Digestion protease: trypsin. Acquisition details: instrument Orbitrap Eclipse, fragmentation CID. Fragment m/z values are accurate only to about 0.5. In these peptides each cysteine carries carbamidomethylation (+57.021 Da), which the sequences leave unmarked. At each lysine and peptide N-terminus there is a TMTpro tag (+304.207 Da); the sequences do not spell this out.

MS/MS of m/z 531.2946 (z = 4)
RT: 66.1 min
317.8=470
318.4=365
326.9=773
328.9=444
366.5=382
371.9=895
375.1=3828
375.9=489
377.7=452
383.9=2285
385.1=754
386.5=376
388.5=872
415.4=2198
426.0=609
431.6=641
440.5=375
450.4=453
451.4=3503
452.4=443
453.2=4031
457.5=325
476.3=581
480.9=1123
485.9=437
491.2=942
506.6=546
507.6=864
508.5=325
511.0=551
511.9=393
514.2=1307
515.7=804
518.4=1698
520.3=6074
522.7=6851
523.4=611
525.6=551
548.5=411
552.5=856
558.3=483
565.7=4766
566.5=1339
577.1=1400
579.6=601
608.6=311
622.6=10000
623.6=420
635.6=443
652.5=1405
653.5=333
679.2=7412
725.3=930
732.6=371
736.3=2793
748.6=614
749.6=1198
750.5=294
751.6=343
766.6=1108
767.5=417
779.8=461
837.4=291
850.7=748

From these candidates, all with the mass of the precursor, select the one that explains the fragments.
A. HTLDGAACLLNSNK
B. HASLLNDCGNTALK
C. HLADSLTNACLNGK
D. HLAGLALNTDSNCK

Which one? A, HTLDGAACLLNSNK.

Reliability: 0.99
Fragment annotation: b9++ at 622.6; b10++ at 679.2; y2 or b8++ at 565.7; y1 at 451.4; b11++ at 736.3; y4++ at 383.9; y3 at 652.5; y7++ at 577.1; y4-NH3 at 749.6; y4 at 766.6; y1 isotope at 452.4; y4 isotope at 767.5; y3 isotope at 653.5; y4-NH3 isotope at 750.5